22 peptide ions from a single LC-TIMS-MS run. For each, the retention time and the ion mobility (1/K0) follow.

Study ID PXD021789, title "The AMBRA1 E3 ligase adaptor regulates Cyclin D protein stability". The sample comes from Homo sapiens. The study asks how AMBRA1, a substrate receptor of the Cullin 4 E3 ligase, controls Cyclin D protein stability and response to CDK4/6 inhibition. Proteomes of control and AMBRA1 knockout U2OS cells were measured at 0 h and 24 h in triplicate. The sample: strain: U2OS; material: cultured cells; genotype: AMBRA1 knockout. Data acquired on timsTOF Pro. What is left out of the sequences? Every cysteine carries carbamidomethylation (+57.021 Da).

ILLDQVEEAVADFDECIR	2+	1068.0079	38.0	1.205
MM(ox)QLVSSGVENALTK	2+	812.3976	19.7	1.061
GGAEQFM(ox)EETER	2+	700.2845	8.7	0.950
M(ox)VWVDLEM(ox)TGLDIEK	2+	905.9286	26.9	1.123
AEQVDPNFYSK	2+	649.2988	13.0	0.940
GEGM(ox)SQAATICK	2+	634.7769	4.1	0.930
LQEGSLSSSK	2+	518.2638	4.0	0.860
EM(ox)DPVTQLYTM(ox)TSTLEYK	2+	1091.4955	24.2	1.240
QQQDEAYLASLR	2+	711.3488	17.2	1.006
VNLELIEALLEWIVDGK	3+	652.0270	47.1	0.932
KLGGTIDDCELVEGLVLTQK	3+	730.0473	26.9	1.006
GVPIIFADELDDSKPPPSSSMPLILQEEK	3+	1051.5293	32.3	1.085
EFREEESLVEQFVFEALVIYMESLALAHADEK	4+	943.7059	47.0	1.123
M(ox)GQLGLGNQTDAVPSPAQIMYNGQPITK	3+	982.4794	26.1	1.090
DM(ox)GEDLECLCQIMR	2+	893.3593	25.4	1.094
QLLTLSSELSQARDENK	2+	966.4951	19.8	1.200
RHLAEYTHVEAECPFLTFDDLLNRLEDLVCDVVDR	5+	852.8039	46.9	0.983
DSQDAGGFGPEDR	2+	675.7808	8.5	0.937
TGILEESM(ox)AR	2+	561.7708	10.2	0.880
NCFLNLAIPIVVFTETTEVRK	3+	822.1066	40.1	1.075
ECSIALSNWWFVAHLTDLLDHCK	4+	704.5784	39.5	0.956
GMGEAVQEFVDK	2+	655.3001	19.7	0.949